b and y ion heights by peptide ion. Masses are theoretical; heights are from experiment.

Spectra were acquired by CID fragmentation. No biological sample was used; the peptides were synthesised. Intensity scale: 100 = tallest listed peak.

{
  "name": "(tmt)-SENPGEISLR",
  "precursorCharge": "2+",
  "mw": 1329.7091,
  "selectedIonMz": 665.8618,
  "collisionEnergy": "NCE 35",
  "masses": [288.203, 317.202, 375.235, 446.245, 488.319, 560.288, 617.362, 657.341, 674.383, 714.362, 771.436, 843.405, 885.479, 956.489, 1014.521, 1043.521, 1156.605],
  "heights": [3, 13, 6, 46, 75, 71, 3, 28, 4, 14, 59, 100, 49, 28, 13, 19, 16],
  "label": ["y2", "b1", "y3", "b2", "y4", "b3", "y5", "b4", "y6", "b5", "y7", "b6", "y8", "b7", "y9", "b8", "b9"]
}

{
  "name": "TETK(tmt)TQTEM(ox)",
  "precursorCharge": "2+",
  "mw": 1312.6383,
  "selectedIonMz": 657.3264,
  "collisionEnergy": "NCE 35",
  "masses": [231.098, 295.096, 332.145, 396.144, 459.758, 491.757, 510.282, 524.202, 542.281, 574.803, 625.250, 689.403, 790.451, 918.509, 982.508, 1019.557, 1083.555, 1148.600],
  "heights": [4, 10, 2, 23, 7, 6, 7, 10, 35, 34, 100, 31, 17, 63, 5, 39, 6, 32],
  "label": ["b2", "y2", "b3", "y3", "b6++", "y6++", "b7++", "y4", "y7++", "b8++", "y5", "b4", "b5", "b6", "y6", "b7", "y7", "b8"]
}

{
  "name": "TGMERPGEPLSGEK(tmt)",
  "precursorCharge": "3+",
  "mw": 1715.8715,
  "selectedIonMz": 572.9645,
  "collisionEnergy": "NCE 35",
  "masses": [288.134, 290.117, 325.190, 376.276, 381.732, 419.159, 430.258, 478.219, 494.779, 505.318, 523.290, 534.761, 562.340, 578.277, 606.788, 649.372, 649.867, 671.309, 672.313, 714.388, 729.335, 762.456, 779.908, 808.419, 858.377, 859.509, 955.430, 988.551, 1068.514],
  "heights": [2, 3, 11, 31, 4, 3, 68, 17, 8, 26, 37, 100, 69, 2, 22, 75, 30, 32, 17, 22, 3, 7, 10, 3, 42, 27, 1, 3, 7],
  "label": ["b5++", "b3", "y4++", "y1", "y5++", "b4", "y6++", "b9++", "y7++", "y2", "y8++", "b10++", "y3", "b11++", "b12++", "y4", "y10++", "b13++", "b6", "y11++", "b7", "y5", "y12++", "y13++", "b8", "y6", "b9", "y7", "b10"]
}

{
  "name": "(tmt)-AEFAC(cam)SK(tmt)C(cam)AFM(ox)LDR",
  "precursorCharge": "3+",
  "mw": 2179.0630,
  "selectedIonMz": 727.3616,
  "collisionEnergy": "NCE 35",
  "masses": [626.842, 706.857, 742.376, 802.383, 815.910, 1003.483],
  "heights": [1, 100, 1, 2, 2, 6],
  "label": ["b7++", "b8++", "b9++", "y11++", "b10++", "b13++"]
}

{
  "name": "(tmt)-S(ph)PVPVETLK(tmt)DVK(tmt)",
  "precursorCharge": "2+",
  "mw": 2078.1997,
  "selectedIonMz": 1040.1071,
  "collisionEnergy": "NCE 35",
  "masses": [376.276, 397.169, 475.344, 494.221, 581.384, 590.371, 593.290, 645.905, 690.343, 695.440, 743.966, 745.425, 789.411, 793.500, 802.939, 842.026, 852.473, 918.453, 947.629, 1019.501, 1060.713, 1161.761, 1290.803, 1389.872, 1486.925, 1489.843, 1604.870, 1683.046, 1703.938],
  "heights": [29, 14, 27, 1, 3, 5, 16, 4, 11, 2, 21, 3, 12, 4, 17, 49, 100, 15, 14, 14, 4, 13, 8, 1, 33, 2, 12, 33, 4],
  "label": ["y1", "b1", "y2", "b2", "y6++", "y3", "b3", "y7++", "b4", "y8++", "y9++", "b9++", "b5", "y10++", "b10++", "y11++", "b11++", "b6", "y4", "b7", "y5", "y6", "y7", "y8", "y9", "b9", "b10", "y11", "b11"]
}

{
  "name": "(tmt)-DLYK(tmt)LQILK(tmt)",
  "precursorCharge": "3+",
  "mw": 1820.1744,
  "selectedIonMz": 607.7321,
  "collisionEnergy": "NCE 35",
  "masses": [345.197, 376.276, 458.281, 489.360, 546.347, 600.926, 610.376, 621.345, 666.918, 682.458, 723.460, 730.502, 739.000, 843.586, 978.602, 1091.687, 1219.745, 1332.829, 1445.913],
  "heights": [33, 37, 12, 100, 50, 15, 22, 10, 49, 30, 22, 27, 73, 17, 2, 3, 2, 2, 1],
  "label": ["b1", "y1", "b2", "y2", "b5++", "y6++", "b6++", "b3", "b7++", "y7++", "b8++", "y4", "y8++", "y5", "b4", "b5", "b6", "b7", "b8"]
}

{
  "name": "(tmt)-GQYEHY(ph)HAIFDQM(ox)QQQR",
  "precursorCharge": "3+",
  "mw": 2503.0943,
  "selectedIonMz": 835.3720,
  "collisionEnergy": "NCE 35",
  "masses": [287.192, 303.178, 353.669, 415.250, 422.711, 431.236, 475.211, 544.226, 548.746, 559.295, 578.314, 605.288, 612.755, 640.806, 648.274, 704.816, 706.330, 707.356, 709.336, 778.350, 844.415, 899.893, 949.416, 973.411, 1037.440, 1045.433, 1087.445, 1096.484, 1101.469, 1109.462, 1165.499, 1209.568, 1224.504, 1280.605, 1295.541, 1408.625, 1417.664, 1660.694],
  "heights": [1, 6, 1, 11, 12, 5, 2, 25, 4, 14, 8, 2, 57, 5, 52, 100, 16, 25, 19, 49, 14, 22, 24, 12, 16, 6, 24, 42, 4, 8, 15, 23, 3, 14, 2, 1, 5, 1],
  "label": ["b1", "y2", "y5++", "b2", "b5++", "y3", "y7++", "b6++", "y8++", "y4", "b3", "y9++", "b7++", "y10++", "b8++", "b9++", "y5", "b4", "y11++", "b10++", "b5", "b12++", "y7", "b13++", "b14++", "y15++", "b6", "y8", "b15++", "y16++", "b16++", "y9", "b7", "y10", "b8", "b9", "y11", "y12"]
}

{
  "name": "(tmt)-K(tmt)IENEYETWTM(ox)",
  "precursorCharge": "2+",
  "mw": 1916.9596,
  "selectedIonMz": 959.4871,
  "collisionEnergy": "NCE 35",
  "masses": [453.180, 536.824, 587.428, 618.355, 683.271, 700.512, 733.401, 826.440, 829.555, 846.334, 876.964, 943.598, 1072.640, 1235.704, 1364.746, 1465.794, 1651.873],
  "heights": [6, 8, 8, 8, 39, 3, 75, 61, 14, 3, 100, 6, 11, 11, 25, 17, 6],
  "label": ["y3", "b5++", "b1", "b6++", "y5", "b2", "b8++", "b9++", "b3", "y6", "b10++", "b4", "b5", "b6", "b7", "b8", "b9"]
}

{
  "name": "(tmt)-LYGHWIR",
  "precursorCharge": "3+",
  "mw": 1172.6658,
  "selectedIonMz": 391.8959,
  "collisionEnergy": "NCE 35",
  "masses": [175.119, 288.203, 306.174, 334.685, 343.254, 350.703, 416.217, 443.742, 474.282, 500.284, 506.318, 563.339, 611.341, 668.363, 700.398],
  "heights": [8, 24, 18, 4, 7, 33, 3, 13, 100, 3, 9, 67, 3, 2, 11],
  "label": ["y1", "y2", "y4++", "y5++", "b1", "b4++", "y6++", "b5++", "y3", "b6++", "b2", "b3", "y4", "y5", "b4"]
}

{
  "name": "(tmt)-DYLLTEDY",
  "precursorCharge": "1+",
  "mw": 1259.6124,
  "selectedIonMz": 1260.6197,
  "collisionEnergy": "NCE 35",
  "masses": [508.260, 621.345, 734.429, 835.476, 916.430, 964.519, 1079.546],
  "heights": [18, 40, 42, 22, 1, 34, 100],
  "label": ["b2", "b3", "b4", "b5", "y7", "b6", "b7"]
}

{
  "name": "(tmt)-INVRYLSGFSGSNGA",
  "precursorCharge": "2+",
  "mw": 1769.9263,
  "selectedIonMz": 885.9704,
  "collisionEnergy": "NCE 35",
  "masses": [343.254, 457.297, 556.366, 640.372, 683.888, 712.467, 755.914, 783.327, 812.936, 841.447, 988.614, 1075.646, 1132.668, 1215.575, 1279.736, 1366.768, 1428.687],
  "heights": [3, 2, 1, 5, 3, 7, 8, 1, 100, 13, 4, 3, 2, 1, 3, 1, 3],
  "label": ["b1", "b2", "b3", "b9++", "b10++", "b4", "b12++", "y9", "b13++", "b14++", "b6", "b7", "b8", "y12", "b9", "b10", "y14"]
}